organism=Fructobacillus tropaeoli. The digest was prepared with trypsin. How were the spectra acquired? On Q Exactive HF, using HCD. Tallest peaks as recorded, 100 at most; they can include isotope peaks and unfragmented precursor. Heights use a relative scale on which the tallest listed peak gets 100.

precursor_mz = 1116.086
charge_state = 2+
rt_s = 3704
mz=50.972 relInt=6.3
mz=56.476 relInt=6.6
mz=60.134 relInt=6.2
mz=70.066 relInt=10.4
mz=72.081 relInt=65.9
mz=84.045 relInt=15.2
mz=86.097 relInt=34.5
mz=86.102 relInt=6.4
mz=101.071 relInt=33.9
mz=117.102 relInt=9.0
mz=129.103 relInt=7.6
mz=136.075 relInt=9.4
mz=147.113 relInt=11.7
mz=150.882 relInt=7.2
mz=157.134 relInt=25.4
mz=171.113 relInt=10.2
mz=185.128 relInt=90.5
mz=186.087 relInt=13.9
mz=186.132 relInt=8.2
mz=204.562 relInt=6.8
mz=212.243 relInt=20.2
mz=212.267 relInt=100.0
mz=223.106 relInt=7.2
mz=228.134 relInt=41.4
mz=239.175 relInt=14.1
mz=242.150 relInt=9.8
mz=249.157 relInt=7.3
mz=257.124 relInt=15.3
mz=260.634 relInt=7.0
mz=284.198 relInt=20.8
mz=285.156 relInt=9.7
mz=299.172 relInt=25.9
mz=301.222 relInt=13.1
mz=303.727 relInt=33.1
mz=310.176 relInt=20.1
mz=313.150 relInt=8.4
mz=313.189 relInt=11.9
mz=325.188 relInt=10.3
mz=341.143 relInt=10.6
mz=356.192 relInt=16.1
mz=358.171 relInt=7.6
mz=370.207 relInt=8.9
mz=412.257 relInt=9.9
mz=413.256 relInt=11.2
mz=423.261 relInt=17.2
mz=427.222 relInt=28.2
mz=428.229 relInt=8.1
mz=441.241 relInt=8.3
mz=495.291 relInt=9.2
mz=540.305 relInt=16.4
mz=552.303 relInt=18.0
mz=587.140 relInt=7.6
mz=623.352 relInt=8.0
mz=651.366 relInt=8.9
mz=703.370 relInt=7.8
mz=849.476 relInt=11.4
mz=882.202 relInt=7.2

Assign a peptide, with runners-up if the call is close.
IAVQGATSSAGYIYPTVELYK, 0.99

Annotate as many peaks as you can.
70.066 is imm. P | 72.081 is imm. V | 84.045 is imm. E-H2O | 86.097 is imm. L/I | 101.071 is imm. Q | 129.103 is y1-H2O | 136.075 is imm. Y | 147.113 is y1 | 157.134 is a2 | 185.128 is b2 | 186.132 is b2 isotope | 257.124 is QGA internal | 284.198 is b3 | 285.156 is VQG internal | 299.172 is AVQ internal | 310.176 is y2 | 356.192 is AVQG internal | 358.171 is QGAT internal | 412.257 is b4 | 423.261 is y3 | 540.305 is b6 | 552.303 is y4 | 623.352 is b7-H2O | 651.366 is y5 | 703.370 is PTVELY internal | 849.476 is y7

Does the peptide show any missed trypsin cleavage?
Missed sites: 0.

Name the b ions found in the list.
b2, b3, b4 and b6.